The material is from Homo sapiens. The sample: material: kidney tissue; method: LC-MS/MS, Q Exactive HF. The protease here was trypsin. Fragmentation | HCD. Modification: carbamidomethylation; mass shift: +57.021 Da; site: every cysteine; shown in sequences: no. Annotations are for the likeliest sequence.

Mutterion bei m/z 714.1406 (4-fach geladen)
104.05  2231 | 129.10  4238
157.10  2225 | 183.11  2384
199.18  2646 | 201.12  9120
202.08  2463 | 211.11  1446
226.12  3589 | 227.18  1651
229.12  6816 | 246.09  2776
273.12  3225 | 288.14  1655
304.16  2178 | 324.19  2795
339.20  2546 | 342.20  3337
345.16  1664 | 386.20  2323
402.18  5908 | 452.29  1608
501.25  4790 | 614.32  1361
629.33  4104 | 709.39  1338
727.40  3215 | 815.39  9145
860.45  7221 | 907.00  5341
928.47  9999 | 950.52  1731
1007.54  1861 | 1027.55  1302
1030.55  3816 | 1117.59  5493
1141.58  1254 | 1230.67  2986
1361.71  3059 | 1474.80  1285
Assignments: y8 = 860.45, y10 +GI = 1030.55, y11 +S = 1117.59, y12 +L = 1230.67, y13 +M = 1361.71, y14 +L = 1474.80, y17++ +PQL = 907.00, y18++ +S = 950.52, y19++ +N = 1007.54, b2 +EV = 229.12, b3 +I = 342.20, b8 = 727.40, y1-H2O = 129.10, b2-H2O = 211.11, b3-H2O = 324.19, b8-H2O = 709.39, a2 = 201.12, internal-IL-CO = 199.18, internal-NS = 202.08, internal-PQ = 226.12, internal-IL = 227.18, internal-SGGA = 273.12, internal-PQL = 339.20, internal-AINS = 386.20, internal-PQLL = 452.29, imm(M) = 104.05
Ranked matches:
* EVILSGGAINSPQLLMLSGIGNADDLKK | 0.90
Modifications: none; Chemical formula: C124H213N33O41S; Calculated mass: 2852.5317 Da; Mass error: +0.5 ppm; Matched intensity: 63%; Bonds covered: 12 of 27; Measured neutral mass: 2852.533 Da